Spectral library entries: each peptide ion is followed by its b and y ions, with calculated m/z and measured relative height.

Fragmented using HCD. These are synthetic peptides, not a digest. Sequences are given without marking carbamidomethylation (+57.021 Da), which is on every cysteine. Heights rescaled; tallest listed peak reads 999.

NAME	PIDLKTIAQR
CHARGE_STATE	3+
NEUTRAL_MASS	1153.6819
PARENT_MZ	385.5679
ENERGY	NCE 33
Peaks
m/z: 175.119 i: 430 id: y1
m/z: 211.144 i: 120 id: b2
m/z: 244.153 i: 30 id: y4²⁺
m/z: 303.178 i: 110 id: y2
m/z: 326.171 i: 629 id: b3
m/z: 358.724 i: 90 id: y6²⁺
m/z: 374.215 i: 879 id: y3
m/z: 415.266 i: 60 id: y7²⁺
m/z: 439.255 i: 50 id: b4
m/z: 472.780 i: 50 id: y8²⁺
m/z: 487.299 i: 629 id: y4
m/z: 567.350 i: 30 id: b5
m/z: 588.346 i: 999 id: y5
m/z: 716.441 i: 230 id: y6
m/z: 829.525 i: 70 id: y7
m/z: 944.552 i: 30 id: y8

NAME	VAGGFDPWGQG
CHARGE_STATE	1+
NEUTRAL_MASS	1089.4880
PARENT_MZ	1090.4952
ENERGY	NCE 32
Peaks
m/z: 171.113 i: 30 id: b2
m/z: 204.098 i: 40 id: y2
m/z: 228.134 i: 30 id: b3
m/z: 261.119 i: 30 id: y3
m/z: 432.224 i: 20 id: b5
m/z: 447.199 i: 150 id: y4
m/z: 544.251 i: 999 id: y5
m/z: 547.251 i: 130 id: b6
m/z: 644.304 i: 30 id: b7
m/z: 659.278 i: 90 id: y6
m/z: 830.383 i: 100 id: b8
m/z: 887.405 i: 100 id: b9
m/z: 920.390 i: 40 id: y9
m/z: 1015.463 i: 40 id: b10

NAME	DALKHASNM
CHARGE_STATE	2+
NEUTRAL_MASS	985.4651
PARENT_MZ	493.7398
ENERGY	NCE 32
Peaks
m/z: 150.058 i: 954 id: y1
m/z: 187.071 i: 999 id: b2
m/z: 264.101 i: 545 id: y2
m/z: 283.158 i: 114 id: b5²⁺
m/z: 300.155 i: 182 id: b3
m/z: 318.677 i: 136 id: b6²⁺
m/z: 351.133 i: 91 id: y3
m/z: 362.193 i: 590 id: b7²⁺
m/z: 400.708 i: 386 id: y7²⁺
m/z: 419.214 i: 431 id: b8²⁺
m/z: 436.226 i: 159 id: y8²⁺
m/z: 559.229 i: 522 id: y5
m/z: 565.309 i: 295 id: b5
m/z: 636.346 i: 613 id: b6
m/z: 687.324 i: 818 id: y6
m/z: 723.378 i: 590 id: b7
m/z: 800.408 i: 431 id: y7
m/z: 837.421 i: 295 id: b8

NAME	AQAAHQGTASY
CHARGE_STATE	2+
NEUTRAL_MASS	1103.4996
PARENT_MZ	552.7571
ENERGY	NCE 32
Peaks
m/z: 136.074 i: 430 id: imm Y
m/z: 182.081 i: 999 id: y1
m/z: 200.103 i: 509 id: b2
m/z: 269.113 i: 869 id: y2
m/z: 271.140 i: 130 id: b3
m/z: 340.150 i: 30 id: y3
m/z: 342.177 i: 30 id: b4
m/z: 383.186 i: 70 id: b8²⁺
m/z: 417.691 i: 30 id: y8²⁺
m/z: 418.704 i: 30 id: b9²⁺
m/z: 453.209 i: 30 id: y9²⁺
m/z: 462.220 i: 30 id: b10²⁺
m/z: 479.236 i: 200 id: b5
m/z: 607.295 i: 210 id: b6
m/z: 626.278 i: 50 id: y6
m/z: 664.316 i: 100 id: b7
m/z: 763.337 i: 110 id: y7
m/z: 765.364 i: 250 id: b8
m/z: 834.374 i: 90 id: y8
m/z: 836.401 i: 320 id: b9
m/z: 905.411 i: 509 id: y9
m/z: 923.433 i: 170 id: b10

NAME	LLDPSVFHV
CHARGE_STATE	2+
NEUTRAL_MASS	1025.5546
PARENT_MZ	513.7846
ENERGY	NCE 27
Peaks
m/z: 227.175 i: 529 id: b2
m/z: 255.145 i: 180 id: y2
m/z: 342.202 i: 400 id: b3
m/z: 343.187 i: 240 id: y6²⁺
m/z: 400.701 i: 140 id: y7²⁺
m/z: 402.214 i: 150 id: y3
m/z: 501.282 i: 40 id: y4
m/z: 588.314 i: 90 id: y5
m/z: 685.367 i: 999 id: y6
m/z: 800.394 i: 859 id: y7
m/z: 913.478 i: 110 id: y8

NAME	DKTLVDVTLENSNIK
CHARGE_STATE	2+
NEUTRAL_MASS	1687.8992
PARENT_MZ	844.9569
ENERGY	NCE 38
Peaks
m/z: 147.113 i: 679 id: y1
m/z: 244.129 i: 999 id: b2
m/z: 260.197 i: 190 id: y2
m/z: 345.177 i: 649 id: b3
m/z: 374.240 i: 230 id: y3
m/z: 458.261 i: 280 id: b4
m/z: 461.272 i: 350 id: y4
m/z: 557.329 i: 170 id: b5
m/z: 575.315 i: 649 id: y5
m/z: 616.330 i: 60 id: y11²⁺
m/z: 672.356 i: 70 id: b6
m/z: 704.357 i: 410 id: y6
m/z: 817.441 i: 260 id: y7
m/z: 918.489 i: 470 id: y8
m/z: 1017.557 i: 230 id: y9
m/z: 1114.599 i: 519 id: b10
m/z: 1132.584 i: 529 id: y10
m/z: 1231.653 i: 280 id: y11
m/z: 1315.674 i: 60 id: b12
m/z: 1344.737 i: 50 id: y12

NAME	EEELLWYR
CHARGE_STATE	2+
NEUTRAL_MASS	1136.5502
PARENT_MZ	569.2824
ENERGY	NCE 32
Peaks
m/z: 175.119 i: 200 id: y1
m/z: 259.092 i: 150 id: b2
m/z: 319.176 i: 10 id: y4²⁺
m/z: 338.182 i: 410 id: y2
m/z: 388.135 i: 100 id: b3
m/z: 501.219 i: 20 id: b4
m/z: 524.262 i: 999 id: y3
m/z: 637.346 i: 809 id: y4
m/z: 750.430 i: 330 id: y5
m/z: 879.472 i: 370 id: y6
m/z: 1008.515 i: 30 id: y7

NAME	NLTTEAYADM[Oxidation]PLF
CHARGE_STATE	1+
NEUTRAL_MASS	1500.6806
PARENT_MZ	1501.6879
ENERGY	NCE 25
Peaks
m/z: 376.223 i: 699 id: y3
m/z: 523.258 i: 509 id: y4
m/z: 559.272 i: 170 id: b5
m/z: 630.309 i: 519 id: b6
m/z: 709.323 i: 270 id: y6
m/z: 793.373 i: 539 id: b7
m/z: 864.410 i: 280 id: b8
m/z: 872.386 i: 589 id: y7
m/z: 943.423 i: 300 id: y8
m/z: 979.437 i: 989 id: b9
m/z: 1126.472 i: 999 id: b10
m/z: 1173.513 i: 110 id: y10
m/z: 1336.609 i: 160 id: b12

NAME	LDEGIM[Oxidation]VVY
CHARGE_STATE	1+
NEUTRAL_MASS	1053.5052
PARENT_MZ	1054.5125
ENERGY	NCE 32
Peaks
m/z: 182.081 i: 20 id: y1
m/z: 229.118 i: 310 id: b2
m/z: 281.150 i: 130 id: y2
m/z: 358.161 i: 120 id: b3
m/z: 380.218 i: 20 id: y3
m/z: 415.182 i: 999 id: b4
m/z: 527.253 i: 130 id: y4
m/z: 528.266 i: 649 id: b5
m/z: 675.302 i: 589 id: b6
m/z: 774.370 i: 380 id: b7
m/z: 873.439 i: 70 id: b8

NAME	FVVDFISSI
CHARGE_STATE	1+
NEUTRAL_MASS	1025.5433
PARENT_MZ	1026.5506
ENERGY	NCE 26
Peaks
m/z: 247.144 i: 270 id: b2
m/z: 306.166 i: 70 id: y3
m/z: 346.213 i: 90 id: b3
m/z: 419.250 i: 60 id: y4
m/z: 461.239 i: 519 id: b4
m/z: 566.318 i: 90 id: y5
m/z: 608.308 i: 999 id: b5
m/z: 681.345 i: 50 id: y6
m/z: 721.392 i: 639 id: b6
m/z: 780.414 i: 100 id: y7
m/z: 808.424 i: 210 id: b7
m/z: 895.456 i: 90 id: b8

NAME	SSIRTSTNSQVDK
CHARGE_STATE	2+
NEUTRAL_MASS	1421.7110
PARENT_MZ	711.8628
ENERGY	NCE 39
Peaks
m/z: 147.113 i: 779 id: y1
m/z: 175.071 i: 160 id: b2
m/z: 262.140 i: 999 id: y2
m/z: 361.208 i: 330 id: y3
m/z: 444.257 i: 170 id: b4
m/z: 467.733 i: 320 id: b9²⁺
m/z: 632.336 i: 130 id: b6
m/z: 733.384 i: 360 id: b7
m/z: 847.427 i: 579 id: b8
m/z: 934.459 i: 490 id: b9
m/z: 1062.517 i: 979 id: b10
m/z: 1161.586 i: 210 id: b11
m/z: 1276.613 i: 450 id: b12

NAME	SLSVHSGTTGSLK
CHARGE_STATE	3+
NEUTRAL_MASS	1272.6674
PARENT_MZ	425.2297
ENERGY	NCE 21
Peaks
m/z: 201.123 i: 120 id: b2
m/z: 444.233 i: 180 id: y9²⁺
m/z: 493.767 i: 30 id: y10²⁺
m/z: 537.283 i: 999 id: y11²⁺
m/z: 593.825 i: 60 id: y12²⁺
m/z: 663.367 i: 20 id: y7
m/z: 750.399 i: 60 id: y8
m/z: 887.458 i: 10 id: y9